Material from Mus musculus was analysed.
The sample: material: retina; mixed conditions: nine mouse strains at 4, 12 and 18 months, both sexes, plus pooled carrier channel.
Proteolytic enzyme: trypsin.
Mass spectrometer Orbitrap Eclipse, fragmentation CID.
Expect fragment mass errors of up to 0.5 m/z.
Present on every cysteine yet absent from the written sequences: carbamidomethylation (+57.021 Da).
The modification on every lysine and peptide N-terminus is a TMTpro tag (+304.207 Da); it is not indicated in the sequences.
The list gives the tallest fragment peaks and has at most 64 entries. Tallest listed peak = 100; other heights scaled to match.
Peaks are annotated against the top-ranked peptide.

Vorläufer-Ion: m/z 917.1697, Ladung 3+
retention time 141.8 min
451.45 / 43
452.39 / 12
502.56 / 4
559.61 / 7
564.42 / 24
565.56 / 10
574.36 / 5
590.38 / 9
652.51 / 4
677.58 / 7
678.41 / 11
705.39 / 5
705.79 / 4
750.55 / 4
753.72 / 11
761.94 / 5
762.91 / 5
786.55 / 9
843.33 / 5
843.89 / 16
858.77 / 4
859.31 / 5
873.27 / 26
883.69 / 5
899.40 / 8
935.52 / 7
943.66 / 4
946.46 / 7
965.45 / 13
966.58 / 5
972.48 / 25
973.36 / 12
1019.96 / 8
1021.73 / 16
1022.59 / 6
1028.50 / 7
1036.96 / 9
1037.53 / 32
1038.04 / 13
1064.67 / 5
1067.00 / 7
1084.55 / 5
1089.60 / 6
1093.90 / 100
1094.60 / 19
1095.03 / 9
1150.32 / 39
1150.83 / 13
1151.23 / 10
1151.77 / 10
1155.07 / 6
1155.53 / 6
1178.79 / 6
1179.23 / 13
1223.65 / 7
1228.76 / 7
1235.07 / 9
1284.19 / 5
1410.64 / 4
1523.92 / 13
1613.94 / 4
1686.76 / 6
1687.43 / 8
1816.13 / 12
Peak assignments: 451.45 -> y1 +K, 564.42 -> y2 +L, 677.58 -> y3 +I, 935.52 -> y5 +EE, 1064.67 -> y6 +E, 574.36 -> b3 +GVI, 1021.73 -> b7, 1223.65 -> b9 +SD, 705.39 -> b10++ +W, 761.94 -> b11++ +L, 843.89 -> b12++ +Y, 972.48 -> b14++ +EE, 1036.96 -> b15++ +E, 1093.90 -> b16++ +I, 1150.32 -> b17++ +L, 899.40 -> b13-H2O++, 1084.55 -> b16-H2O++, 452.39 -> y1 iso1, 565.56 -> y2 iso1, 1022.59 -> b7 iso1
Putative peptide: GVIYNGLSDWLYEEEILK (90%)
Intensity explained: 48%
Backbone bonds with an ion: 11 of 17
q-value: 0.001
Protein match: A-type potassium channel modulatory protein DPP6 (Dpp6, Q9Z218)
Species: Mus musculus
Peptide ends: one end was not made by the enzyme